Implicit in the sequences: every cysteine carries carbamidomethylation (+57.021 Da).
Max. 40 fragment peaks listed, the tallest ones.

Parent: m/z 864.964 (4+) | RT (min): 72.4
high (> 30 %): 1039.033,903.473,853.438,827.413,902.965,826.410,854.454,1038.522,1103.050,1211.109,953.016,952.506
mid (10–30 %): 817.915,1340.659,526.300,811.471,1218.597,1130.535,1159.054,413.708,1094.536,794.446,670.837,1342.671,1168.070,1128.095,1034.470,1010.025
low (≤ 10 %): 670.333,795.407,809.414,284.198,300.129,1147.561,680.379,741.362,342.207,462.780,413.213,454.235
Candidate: LINNAITALLSQEGDVVASNAELESQFQAVRR
Probability correct: 90%
Monoisotopic mass: 3455.8009 Da | Share of listed intensity explained: 59% | Protein match: DnaJ heat shock protein family (Hsp40) member C13 (Dnajc13, D4AFX7) | Residues: 403-434 | Taxon: Mus musculus | Residues whose order the peaks leave open: L1-A5, I6-A8, L9-Q12, S19-R32
Fragment ions:
internal NNA	300.129
internal INNA	413.213
b5	526.300
b8-NH3	794.446
y14-NH3^2+	809.414
b8	811.471
y14^2+	817.915
y15^2+	853.438
y16^2+	902.965
y16^2+ iso1	903.473
y17^2+	952.506
y17^2+ iso1	953.016
y18^2+	1010.025
y19^2+	1038.522
y19^2+ iso1	1039.033
y20-NH3^2+	1094.536
y20^2+	1103.050

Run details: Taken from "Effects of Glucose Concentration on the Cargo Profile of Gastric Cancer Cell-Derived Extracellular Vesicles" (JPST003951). The sample under study is from Mus musculus. Digestion was done with trypsin. Acquisition instrument: Q Exactive.